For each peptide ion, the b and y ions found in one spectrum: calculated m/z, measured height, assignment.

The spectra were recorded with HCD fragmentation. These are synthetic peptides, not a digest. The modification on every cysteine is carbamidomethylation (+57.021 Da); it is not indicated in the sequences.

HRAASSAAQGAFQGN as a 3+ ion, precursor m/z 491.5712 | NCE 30
```text
133.061 [33] "y1"
190.082 [19] "y2"
294.167 [1] "b2"
305.656 [2] "b6 2+"
318.141 [5] "y3"
341.175 [12] "b7 2+"
376.694 [12] "b8 2+"
436.242 [2] "b4"
440.723 [24] "b9 2+"
465.209 [3] "y4"
469.234 [100] "b10 2+"
504.752 [74] "b11 2+"
578.286 [14] "b12 2+"
610.306 [3] "b6"
642.316 [9] "b13 2+"
670.826 [6] "b14 2+"
681.343 [10] "b7"
752.380 [13] "b8"
880.438 [5] "b9"
937.460 [4] "b10"
1008.497 [12] "b11"
1155.565 [3] "b12"
```

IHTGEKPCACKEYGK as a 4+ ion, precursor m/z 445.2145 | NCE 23
```text
251.150 [22] "b2"
476.220 [11] "y12 3+"
509.903 [100] "y13 3+"
555.589 [28] "y14 3+"
556.747 [17] "y9 2+"
```

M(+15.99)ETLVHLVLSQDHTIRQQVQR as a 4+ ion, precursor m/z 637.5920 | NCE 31
```text
175.119 [19] "y1"
272.160 [2] "y6 3+"
277.085 [19] "b2"
303.178 [3] "y2"
364.176 [27] "b6 2+"
378.133 [7] "b3"
389.223 [17] "y9 3+"
420.718 [15] "b7 2+"
427.565 [2] "y10 3+"
464.278 [3] "y7 2+"
470.252 [6] "b8 2+"
491.217 [4] "b4"
499.262 [12] "y12 3+"
507.257 [2] "b13 3+"
514.802 [13] "y8 2+"
536.957 [10] "y13 3+"
569.980 [5] "y14 3+"
570.310 [10] "b10 2+"
583.331 [87] "y9 2+"
590.285 [8] "b5"
607.674 [8] "y15 3+"
640.845 [23] "y10 2+"
653.361 [51] "y16 3+"
658.363 [3] "y5"
686.384 [13] "y17 3+"
691.853 [2] "b12 2+"
704.874 [23] "y11 2+"
724.078 [10] "y18 3+"
727.344 [12] "b6"
748.390 [85] "y12 2+"
757.761 [27] "y19 3+"
760.382 [4] "b13 2+"
800.775 [7] "y20 3+"
804.932 [100] "y13 2+"
840.428 [6] "b7"
854.466 [92] "y14 2+"
911.008 [46] "y15 2+"
939.497 [6] "b8"
979.538 [17] "y16 2+"
1029.072 [4] "y17 2+"
```

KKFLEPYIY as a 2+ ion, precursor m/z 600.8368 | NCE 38
```text
182.081 [100] "y1"
257.197 [30] "b2"
295.165 [38] "y2"
372.226 [21] "b6 2+"
404.266 [12] "b3"
453.758 [12] "b7 2+"
646.392 [77] "b5"
743.445 [11] "b6"
906.508 [96] "b7"
1019.592 [13] "b8"
```

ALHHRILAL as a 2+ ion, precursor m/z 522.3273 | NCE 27
```text
132.102 [3] "y1"
185.128 [4] "b2"
203.139 [5] "y2"
308.177 [6] "b5 2+"
322.187 [22] "b3"
361.737 [5] "y6 2+"
364.719 [19] "b6 2+"
421.261 [44] "b7 2+"
429.307 [2] "y4"
430.267 [100] "y7 2+"
456.780 [36] "b8 2+"
459.246 [4] "b4"
486.809 [7] "y8 2+"
585.408 [10] "y5"
615.347 [5] "b5"
722.467 [54] "y6"
728.431 [7] "b6"
841.516 [4] "b7"
859.526 [14] "y7"
912.553 [2] "b8"
```

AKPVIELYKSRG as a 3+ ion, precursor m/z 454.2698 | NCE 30
```text
200.139 [18] "b2"
305.669 [1] "y5 2+"
319.172 [7] "y3"
362.211 [4] "y6 2+"
426.732 [4] "y7 2+"
447.267 [10] "y4"
483.274 [25] "y8 2+"
532.809 [13] "y9 2+"
581.335 [100] "y10 2+"
610.331 [17] "y5"
723.415 [12] "y6"
852.457 [17] "y7"
965.541 [21] "y8"
1064.610 [3] "y9"
```

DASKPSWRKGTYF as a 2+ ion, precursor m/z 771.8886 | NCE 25
```text
187.071 [3] "b2"
274.103 [4] "b3"
329.150 [2] "y2"
402.198 [7] "b4"
499.251 [3] "b5"
528.783 [3] "b9 2+"
557.294 [3] "b10 2+"
571.293 [11] "y9 2+"
607.817 [5] "b11 2+"
615.314 [4] "y5"
635.341 [17] "y10 2+"
678.857 [21] "y11 2+"
689.349 [19] "b12 2+"
714.375 [48] "y12 2+"
957.494 [4] "y7"
1044.526 [6] "y8"
1141.579 [100] "y9"
```

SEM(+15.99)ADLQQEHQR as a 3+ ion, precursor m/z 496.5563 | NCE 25
```text
175.119 [2] "y1"
217.082 [28] "b2"
220.622 [1] "y3 2+"
303.178 [4] "y2"
349.172 [2] "y5 2+"
364.117 [6] "b3"
413.202 [2] "y6 2+"
435.154 [2] "b4"
440.236 [5] "y3"
469.744 [13] "y7 2+"
527.257 [21] "y8 2+"
550.181 [2] "b5"
562.776 [51] "y9 2+"
569.279 [5] "y4"
636.294 [100] "y10 2+"
663.265 [1] "b6"
697.338 [6] "y5"
700.815 [3] "y11 2+"
825.396 [3] "y6"
938.480 [2] "y7"
1053.507 [1] "y8"
```

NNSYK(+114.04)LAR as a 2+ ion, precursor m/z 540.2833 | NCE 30
```text
175.119 [42] "y1"
229.093 [50] "b2"
246.156 [29] "y2"
316.125 [12] "b3"
359.240 [31] "y3"
483.262 [41] "y7 2+"
601.378 [54] "y4"
764.441 [49] "y5"
851.473 [100] "y6"
965.516 [12] "y7"
```

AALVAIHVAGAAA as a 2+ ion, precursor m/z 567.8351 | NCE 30
```text
143.081 [41] "b2"
161.092 [87] "y2"
256.166 [100] "b3"
289.151 [8] "y4"
355.234 [26] "b4"
423.763 [10] "b9 2+"
426.271 [27] "b5"
452.274 [16] "b10 2+"
459.256 [8] "y6"
596.315 [24] "y7"
676.414 [18] "b7"
709.399 [22] "y8"
775.482 [31] "b8"
780.436 [63] "y9"
846.520 [22] "b9"
879.505 [37] "y10"
903.541 [67] "b10"
974.578 [63] "b11"
992.589 [8] "y11"
1045.615 [7] "b12"
```

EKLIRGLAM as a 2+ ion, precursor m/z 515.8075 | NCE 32
```text
150.058 [51] "y1"
221.095 [23] "y2"
258.145 [6] "b2"
371.229 [12] "b3"
441.282 [4] "b8 2+"
451.286 [13] "y8 2+"
484.313 [1] "b4"
547.302 [18] "y5"
640.414 [11] "b5"
660.386 [44] "y6"
697.436 [2] "b6"
773.470 [100] "y7"
810.520 [6] "b7"
881.557 [11] "b8"
901.565 [4] "y8"
```

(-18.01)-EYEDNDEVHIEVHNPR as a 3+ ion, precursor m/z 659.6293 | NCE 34
```text
175.119 [22] "y1"
262.140 [15] "y4 2+"
272.172 [44] "y2"
275.103 [41] "b2"
311.675 [9] "y5 2+"
376.196 [3] "y6 2+"
386.215 [36] "y3"
404.145 [12] "b3"
432.738 [12] "y7 2+"
501.267 [96] "y8 2+"
519.172 [4] "b4"
523.274 [51] "y4"
550.802 [27] "y9 2+"
615.323 [23] "y10 2+"
622.342 [40] "y5"
672.836 [29] "y11 2+"
729.858 [29] "y12 2+"
751.385 [100] "y6"
787.371 [44] "y13 2+"
851.893 [10] "y14 2+"
864.469 [73] "y7"
1001.528 [55] "y8"
1100.596 [8] "y9"
```